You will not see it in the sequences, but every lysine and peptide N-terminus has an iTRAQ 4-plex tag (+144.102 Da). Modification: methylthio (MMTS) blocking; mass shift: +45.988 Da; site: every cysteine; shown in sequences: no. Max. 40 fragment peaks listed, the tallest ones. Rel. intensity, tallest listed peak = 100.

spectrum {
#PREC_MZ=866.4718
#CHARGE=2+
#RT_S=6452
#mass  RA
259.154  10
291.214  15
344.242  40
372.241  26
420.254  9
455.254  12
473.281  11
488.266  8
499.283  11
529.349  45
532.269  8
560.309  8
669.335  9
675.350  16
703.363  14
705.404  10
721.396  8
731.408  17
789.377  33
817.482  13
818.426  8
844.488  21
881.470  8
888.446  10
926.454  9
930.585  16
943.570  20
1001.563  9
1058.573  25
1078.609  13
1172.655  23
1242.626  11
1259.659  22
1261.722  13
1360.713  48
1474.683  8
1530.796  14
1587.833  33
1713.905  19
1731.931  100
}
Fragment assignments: y5+ 529.35, y7+ 731.41, y8+ 844.49, y9+ 943.57, y10+ 1058.57, y12+ 1259.66, y13+ 1360.71, y15+ 1530.80, b2+ 259.15, b3+ 372.24, b4+ 473.28, b5+ 560.31, b7+ 789.38, b8+ 888.45, b12-H2O+ 1242.63, a3+ 344.24, precursor+ 1731.93
Plausible peptides:
1. GGITSNDVLSDGLALR	high
Modifications: only the fixed ones
Calculated mass: 1730.9285 Da
Precursor mass error: +0.3 ppm
Explained intensity: 61%
Bonds covered: 10 of 15
Protein match: Four-carbon acid sugar kinase family protein (DN052_07855, A0A2W1K403)
Protein positions: 375-390
Protein's organism: Acidithiobacillus ferrooxidans

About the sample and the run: Sample source (organism): Acidithiobacillus ferrooxidans ATCC 53993. Experimental condition: strain: ATCC 53993; material: cells; itraq mix: control (114), adapted to 100 mM CdSO4 (115), 60 min shock in 75 mM CdSO4 (116). Protease for the digest: trypsin. Tandem mass spectra were obtained on TripleTOF 5600.